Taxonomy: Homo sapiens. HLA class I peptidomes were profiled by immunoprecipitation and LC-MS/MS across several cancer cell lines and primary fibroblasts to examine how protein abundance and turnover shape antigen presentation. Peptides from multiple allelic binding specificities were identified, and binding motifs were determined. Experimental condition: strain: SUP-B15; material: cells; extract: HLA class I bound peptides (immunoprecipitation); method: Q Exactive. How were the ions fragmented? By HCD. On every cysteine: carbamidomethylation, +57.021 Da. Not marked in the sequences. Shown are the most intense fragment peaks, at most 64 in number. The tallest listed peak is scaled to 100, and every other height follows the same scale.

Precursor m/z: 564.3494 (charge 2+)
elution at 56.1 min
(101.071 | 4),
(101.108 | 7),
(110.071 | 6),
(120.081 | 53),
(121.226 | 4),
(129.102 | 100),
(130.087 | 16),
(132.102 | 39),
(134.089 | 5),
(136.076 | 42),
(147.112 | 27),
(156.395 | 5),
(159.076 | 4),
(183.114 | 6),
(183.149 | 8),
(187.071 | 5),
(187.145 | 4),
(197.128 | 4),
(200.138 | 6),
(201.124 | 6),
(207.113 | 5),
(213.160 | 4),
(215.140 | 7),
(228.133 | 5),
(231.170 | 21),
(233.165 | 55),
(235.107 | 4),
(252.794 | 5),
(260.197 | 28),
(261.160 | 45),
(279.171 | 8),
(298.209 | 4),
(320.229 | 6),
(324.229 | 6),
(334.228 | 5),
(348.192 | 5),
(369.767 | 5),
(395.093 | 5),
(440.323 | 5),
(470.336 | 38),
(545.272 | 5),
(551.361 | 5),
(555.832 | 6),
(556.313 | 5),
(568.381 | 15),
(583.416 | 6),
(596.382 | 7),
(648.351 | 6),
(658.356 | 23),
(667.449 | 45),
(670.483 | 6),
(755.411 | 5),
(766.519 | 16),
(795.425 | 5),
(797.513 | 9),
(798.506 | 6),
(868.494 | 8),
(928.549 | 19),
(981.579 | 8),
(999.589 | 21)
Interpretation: KAMDVLPILK (confidence 99%)
PTMs: none; Molecular formula: C52H94N12O13S; Monoisotopic mass: 1126.6784 Da; Precursor mass error: +5.2 ppm; Explained intensity: 41%; Backbone bonds with an ion: 8 of 9; Taxon: Homo sapiens; Residues whose order the peaks leave open: D4-V5
Marked peaks: a1 at 101.11; y1-H2O at 129.10; y1-NH3 at 130.09; y1 at 147.11; b2-NH3 at 183.11; b2 at 200.14; y2 at 260.20; internal-LPI at 324.23; y4 at 470.34; b5 at 545.27; precursor-NH3^2 at 555.83; y5 at 583.42; b6 at 658.36; b7 at 755.41; y7 at 797.51; b8 at 868.49; y8 at 928.55; b9 at 981.58; y9 at 999.59